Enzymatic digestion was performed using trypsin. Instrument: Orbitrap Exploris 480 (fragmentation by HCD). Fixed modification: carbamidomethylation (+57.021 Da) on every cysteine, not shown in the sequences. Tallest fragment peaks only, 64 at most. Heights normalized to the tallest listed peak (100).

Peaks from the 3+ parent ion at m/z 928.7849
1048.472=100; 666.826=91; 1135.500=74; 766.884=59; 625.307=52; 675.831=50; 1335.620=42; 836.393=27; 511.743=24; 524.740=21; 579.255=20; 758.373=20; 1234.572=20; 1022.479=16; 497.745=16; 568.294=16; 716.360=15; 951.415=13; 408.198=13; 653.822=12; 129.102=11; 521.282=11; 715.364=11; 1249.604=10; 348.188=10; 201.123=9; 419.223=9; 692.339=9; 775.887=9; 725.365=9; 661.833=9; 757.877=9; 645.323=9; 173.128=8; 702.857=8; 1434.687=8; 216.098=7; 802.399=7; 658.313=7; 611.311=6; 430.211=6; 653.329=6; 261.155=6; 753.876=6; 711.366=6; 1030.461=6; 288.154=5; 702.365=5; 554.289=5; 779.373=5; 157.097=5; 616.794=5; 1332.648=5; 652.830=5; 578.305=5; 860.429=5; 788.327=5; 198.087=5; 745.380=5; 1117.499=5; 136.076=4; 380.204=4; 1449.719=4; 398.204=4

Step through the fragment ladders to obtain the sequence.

Charge 3+ and m/z 928.7849 put the neutral mass of the precursor at 2783.333 Da.

y-ion ladder, read starting at the C-terminus, from H2O plus a proton (19.018):
y ion 261.155: +242.137 = a gap that fits E + L/I, or K + N (order open)
y ion 348.188: +87.033 = S
y ion 419.223: +71.035 = A
y ion 579.255: +160.032 = C(+57.02)
y ion 692.339: +113.084 = L/I
y ion 779.373: +87.034 = S
y ion 836.393: +57.020 = G
y ion 951.415: +115.022 = D
y ion 1048.472: +97.057 = P
y ion 1135.500: +87.028 = S
y ion 1234.572: +99.072 = V
y ion 1335.620: +101.048 = T
y ion 1434.687: +99.067 = V
Spacing between the final y ion and MH+: 1349.65 = an open gap

b series (read from the N-terminus; start 1.007, a proton):
b ion 157.097: +156.090 = a gap that fits R, or G + V (order open)
b ion 408.198: +251.101 = a gap that fits H + N (order open)
b ion 521.282: +113.084 = L/I
b ion 578.305: +57.023 = G
b ion 715.364: +137.059 = H
b ion 802.399: +87.035 = S
b ion 1022.479: +220.080 = a gap that fits G + Y (order open)
b ion 1249.604: +227.125 = a gap that fits A + R, or L/I + N, or Q + V (order open)
b ion 1449.719: +200.115 = a gap that fits L/I + S, or T + V (order open)

Given the precursor mass, the b ion at 1249.604 and the y ion at 1434.687 break bonds that are 101.06 apart: T

The steps fix {156.090}{251.101}LGHS{220.080}{227.125}TVTVSPDGSLCAS{242.137}, where a mass stands for residues that they leave open. Read L as L or I.

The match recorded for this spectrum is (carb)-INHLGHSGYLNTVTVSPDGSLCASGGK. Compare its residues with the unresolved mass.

(carb)-I weighs 156.090, for the gap of 156.090.
NH weighs 251.102, for the gap of 251.101.
GY weighs 220.085, for the gap of 220.080.
LN weighs 227.127, for the gap of 227.125.
GGK weighs 242.138, for the gap of 242.137.
Total: 2783.330 Da calculated, 2783.333 Da from the precursor.

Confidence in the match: 0.90
Fragment matches: a1 129.102 | imm(Y) 136.076 | b1 157.097 | internal-TV-CO 173.128 | internal-NT-H2O 198.087 | internal-TV 201.123 | internal-NT 216.098 | y3 261.155 | internal-TVS 288.154 | y4 348.188 | a3 380.204 | b3 408.198 | y5 419.223 | b8(2+) 430.211 | b9(2+) 511.743 | b4 521.282 | y11(2+) 524.740 | b5 578.305 | y6 579.255 | b11-NH3(2+) 616.794 | b11(2+) 625.307 | b12-H2O(2+) 666.826 | b12(2+) 675.831 | y7 692.339 | b6 715.364 | b13-H2O(2+) 716.360 | b13(2+) 725.365 | b14-H2O(2+) 766.884 | b14(2+) 775.887 | y8 779.373 | b7 802.399 | y9 836.393 | b16-NH3(2+) 860.429 | y10 951.415 | b9 1022.479 | y11-H2O 1030.461 | y11 1048.472 | y12-H2O 1117.499 | y12 1135.500 | y13 1234.572 | b11 1249.604 | b12-H2O 1332.648 | y14 1335.620 | y15 1434.687 | b13 1449.719